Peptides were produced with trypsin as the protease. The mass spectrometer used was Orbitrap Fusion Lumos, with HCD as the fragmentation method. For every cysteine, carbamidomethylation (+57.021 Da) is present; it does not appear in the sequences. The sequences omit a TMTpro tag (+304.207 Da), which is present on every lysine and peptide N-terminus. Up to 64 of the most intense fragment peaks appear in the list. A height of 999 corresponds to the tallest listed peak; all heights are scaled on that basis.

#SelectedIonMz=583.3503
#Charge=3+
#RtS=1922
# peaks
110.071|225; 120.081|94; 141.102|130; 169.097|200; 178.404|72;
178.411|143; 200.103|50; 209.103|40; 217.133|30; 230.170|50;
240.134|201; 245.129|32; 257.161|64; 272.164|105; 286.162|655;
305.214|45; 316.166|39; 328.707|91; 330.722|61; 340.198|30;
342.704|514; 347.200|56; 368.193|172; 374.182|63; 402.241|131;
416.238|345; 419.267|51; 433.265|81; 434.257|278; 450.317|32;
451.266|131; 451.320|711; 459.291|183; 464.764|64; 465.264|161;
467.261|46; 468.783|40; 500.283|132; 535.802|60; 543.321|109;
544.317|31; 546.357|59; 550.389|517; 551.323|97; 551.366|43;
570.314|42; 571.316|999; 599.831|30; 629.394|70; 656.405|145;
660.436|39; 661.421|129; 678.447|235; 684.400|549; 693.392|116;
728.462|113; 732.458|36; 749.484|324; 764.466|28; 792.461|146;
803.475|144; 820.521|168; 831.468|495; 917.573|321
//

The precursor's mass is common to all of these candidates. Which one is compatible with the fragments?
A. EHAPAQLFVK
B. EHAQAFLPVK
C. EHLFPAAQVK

C, EHLFPAAQVK. Matching the b and y ions to the spectrum gives 6 for A, 6 for B and 18 for C.

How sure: 99%
What each peak is: 110.07 = immonium H; 120.08 = immonium F; 141.10 = internal PA-28; 169.10 = internal PA; 200.10 = internal AQ; 217.13 = internal FP-28; 240.13 = internal PAA; 245.13 = internal FP; 286.16 = b2^2+; 305.21 = intact tag; 316.17 = internal FPA; 342.70 = b3^2+; 368.19 = internal PAAQ; 416.24 = b4^2+; 434.26 = b1; 451.32 = y1; 459.29 = y6^2+; 464.76 = b5^2+; 467.26 = internal PAAQV; 500.28 = b6^2+; 535.80 = b7^2+; 543.32 = a2; 550.39 = y2; 571.32 = b2; 599.83 = b8^2+; 656.41 = a3; 660.44 = y3-18; 661.42 = y3-17; 678.45 = y3; 684.40 = b3; 732.46 = y4-17; 749.48 = y4; 803.48 = a4; 820.52 = y5; 831.47 = b4; 917.57 = y6